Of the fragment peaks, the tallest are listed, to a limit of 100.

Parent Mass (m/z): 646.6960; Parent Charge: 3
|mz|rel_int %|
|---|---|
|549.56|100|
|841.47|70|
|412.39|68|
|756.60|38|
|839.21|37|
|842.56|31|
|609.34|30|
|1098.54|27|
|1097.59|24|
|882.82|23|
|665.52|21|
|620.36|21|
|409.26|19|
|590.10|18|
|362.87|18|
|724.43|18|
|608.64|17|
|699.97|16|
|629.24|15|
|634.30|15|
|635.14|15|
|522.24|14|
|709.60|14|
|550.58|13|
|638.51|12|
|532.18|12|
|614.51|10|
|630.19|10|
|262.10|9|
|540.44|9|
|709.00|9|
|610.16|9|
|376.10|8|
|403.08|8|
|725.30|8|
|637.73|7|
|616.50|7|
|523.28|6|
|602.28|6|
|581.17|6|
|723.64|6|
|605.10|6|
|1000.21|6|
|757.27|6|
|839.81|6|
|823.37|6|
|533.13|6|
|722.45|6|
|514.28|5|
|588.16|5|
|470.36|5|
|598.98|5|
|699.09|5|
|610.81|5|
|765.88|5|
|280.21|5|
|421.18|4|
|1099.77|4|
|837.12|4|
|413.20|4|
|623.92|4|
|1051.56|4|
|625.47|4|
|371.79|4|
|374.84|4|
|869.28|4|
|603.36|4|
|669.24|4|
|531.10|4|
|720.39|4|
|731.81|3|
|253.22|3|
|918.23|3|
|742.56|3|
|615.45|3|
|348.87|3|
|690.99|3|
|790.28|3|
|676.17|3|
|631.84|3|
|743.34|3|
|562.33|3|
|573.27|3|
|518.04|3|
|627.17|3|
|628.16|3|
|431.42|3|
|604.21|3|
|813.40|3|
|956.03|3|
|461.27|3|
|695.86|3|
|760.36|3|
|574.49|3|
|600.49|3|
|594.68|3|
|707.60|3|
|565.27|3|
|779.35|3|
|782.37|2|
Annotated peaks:
y(2)	262.10
y(3)	409.26
y(4)	522.24
y(4)+i	523.28
y(9)-18^2	540.44
y(9)^2	549.56
y(5)	609.34
y(5)+i	610.16
b(10)^2	665.52
b(11)-18^2	699.97
b(11)^2	709.00
y(6)	722.45
b(5)-18	724.43
b(5)-18+i	725.30
b(12)-18^2	756.60
b(13)^2	839.21
b(6)	841.47
b(6)+i	842.56
b(14)^2	882.82
y(9)	1097.59
First choice: [+229.1629]-NSPLTVPMFLSLFSR
How sure: 99%
Mods: a TMT 6/10/11-plex tag on the N-terminus; Molecular formula: C87[13C]4H145N20[15N]O23S; Monoisotopic mass: 1937.0647 Da; Precursor mass error: +0.7 ppm; Matched intensity: 47%; Backbone bonds with an ion: 7 of 14; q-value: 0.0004; Protein match: Myb-binding protein 1A (MYBBP1A, Q9BQG0); Location: 990-1004; Measured neutral mass: 1937.066 Da

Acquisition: Sample source (organism): Homo sapiens. Conditions of this sample: fraction: 17. Enzymatic digestion was performed using trypsin. These are CID spectra acquired on Orbitrap Fusion Lumos. Fragment m/z values are accurate only to about 0.5.